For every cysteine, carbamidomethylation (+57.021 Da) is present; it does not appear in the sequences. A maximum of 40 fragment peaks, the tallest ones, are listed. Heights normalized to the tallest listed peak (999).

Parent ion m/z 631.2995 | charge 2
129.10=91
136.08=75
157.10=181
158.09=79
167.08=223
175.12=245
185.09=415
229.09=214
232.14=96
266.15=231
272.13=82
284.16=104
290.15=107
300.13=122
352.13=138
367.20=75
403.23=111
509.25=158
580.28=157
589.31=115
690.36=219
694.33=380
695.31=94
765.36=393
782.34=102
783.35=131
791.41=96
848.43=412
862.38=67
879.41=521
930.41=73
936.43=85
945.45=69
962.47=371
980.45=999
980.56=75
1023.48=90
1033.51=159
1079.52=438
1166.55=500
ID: GGNANGTTWLDR
Certainty: very strong, 99%
Modified residues: none
Elemental formula: C52H80N18O19
Monoisotopic mass: 1260.5847 Da
Precursor mass error: -0.2 ppm
Bonds covered: 9 of 11
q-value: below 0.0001
Neutral mass: 1260.584 Da
Assigned peaks:
158.09  y1-NH3
175.12  y1
229.09  b3
272.13  y2-H2O
290.15  y2
300.13  b4
403.23  y3
589.31  y4
690.36  y5
791.41  y6
848.43  y7
945.45  y8-NH3
962.47  y8
1033.51  y9

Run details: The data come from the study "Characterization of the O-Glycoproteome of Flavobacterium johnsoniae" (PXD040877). The sample was obtained from Flavobacterium johnsoniae UW101. The sample: strain: UW101; extract: SDS-PAGE gel bands, trypsin digest. Digestion protease: trypsin. MS used: Orbitrap Fusion Lumos.